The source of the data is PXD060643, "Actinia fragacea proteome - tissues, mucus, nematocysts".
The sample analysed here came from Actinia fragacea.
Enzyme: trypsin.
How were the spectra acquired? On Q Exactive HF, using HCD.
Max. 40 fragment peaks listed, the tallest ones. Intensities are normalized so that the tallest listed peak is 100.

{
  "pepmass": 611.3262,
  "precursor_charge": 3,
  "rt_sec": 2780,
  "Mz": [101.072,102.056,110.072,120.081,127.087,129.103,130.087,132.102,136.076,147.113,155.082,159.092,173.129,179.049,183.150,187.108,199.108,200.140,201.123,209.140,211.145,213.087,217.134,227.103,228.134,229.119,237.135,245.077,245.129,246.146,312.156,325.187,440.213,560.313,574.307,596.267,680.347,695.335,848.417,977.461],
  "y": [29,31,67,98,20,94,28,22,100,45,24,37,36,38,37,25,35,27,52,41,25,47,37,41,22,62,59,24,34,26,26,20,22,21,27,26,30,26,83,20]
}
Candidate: HVETEVKNPLPDVQNI
P(correct): 90%
Chemical formula: C80H130N22O27; Monoisotopic mass: 1830.9476 Da; Error: +5.0 ppm; Matched intensity: 36%; Bonds covered: 7 of 15; Protein match: Microtubule-associated protein futsch-like (LOC116298974, A0A6P8ICI1); Residues: 98-113; Peptide ends: one end was not made by the enzyme
Identified fragments:
ion	m/z
y1	132.102
y2	246.146
b2	237.135
b5	596.267
b6	695.335
b10++	574.307
b12++	680.347
y2-H2O	228.134
y2-NH3	229.119
y10-H2O++	560.313
a2	209.140
internal PDV	312.156
internal NPL	325.187
internal PDVQ	440.213
Q immonium	101.072
E immonium	102.056
H immonium	110.072